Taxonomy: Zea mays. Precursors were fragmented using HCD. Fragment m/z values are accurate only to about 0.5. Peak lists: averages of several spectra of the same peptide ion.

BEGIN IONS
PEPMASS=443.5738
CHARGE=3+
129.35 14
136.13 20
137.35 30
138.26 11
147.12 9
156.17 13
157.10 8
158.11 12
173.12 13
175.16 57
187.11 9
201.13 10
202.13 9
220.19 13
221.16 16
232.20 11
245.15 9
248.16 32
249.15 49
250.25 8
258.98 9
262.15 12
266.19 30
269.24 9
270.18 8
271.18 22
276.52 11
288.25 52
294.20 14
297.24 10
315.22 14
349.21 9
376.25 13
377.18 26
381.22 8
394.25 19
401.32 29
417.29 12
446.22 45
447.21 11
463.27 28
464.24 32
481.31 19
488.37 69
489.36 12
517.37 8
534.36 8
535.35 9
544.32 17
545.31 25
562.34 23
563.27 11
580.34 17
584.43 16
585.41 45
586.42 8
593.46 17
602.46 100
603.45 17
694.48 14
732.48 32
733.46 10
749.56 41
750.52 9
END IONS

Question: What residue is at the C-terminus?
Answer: Arginine, symbol R.

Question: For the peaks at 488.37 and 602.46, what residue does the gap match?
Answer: The gap equals 114.09 and corresponds to asparagine (N), which has a residue mass of 114.04.

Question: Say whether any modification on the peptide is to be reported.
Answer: Negative.

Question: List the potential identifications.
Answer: QHQSVFNSILR
Match confidence: 99%

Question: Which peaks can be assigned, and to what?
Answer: y1-NH3 = 158.11; y1 = 175.16; b2-H2O = 248.16; b2-NH3 = 249.15; b2 = 266.19; y2-NH3 = 271.18; y2 = 288.25; b3-H2O = 376.25; b3-NH3 = 377.18; b3 = 394.25; y3 = 401.32; b4-H2O = 463.27; b4-NH3 or b8(2+) = 464.24; b4 = 481.31; y4 = 488.37; y4+i = 489.36; b5-H2O = 562.34; b5-H2O+i = 563.27; b5 = 580.34; y5 = 602.46; y5+i = 603.45; y6 = 749.56; y6+i = 750.52

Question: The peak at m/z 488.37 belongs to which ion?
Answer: It is y4 at m/z 488.37: the last 4 residues (SILR), charge 1+.

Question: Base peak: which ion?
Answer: Peak at m/z 602.46, assigned y5: the last 5 residues (NSILR), charge 1+.

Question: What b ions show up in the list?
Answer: b2, b3, b4 and b5.

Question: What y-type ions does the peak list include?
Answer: y1, y2, y3, y4, y5 and y6.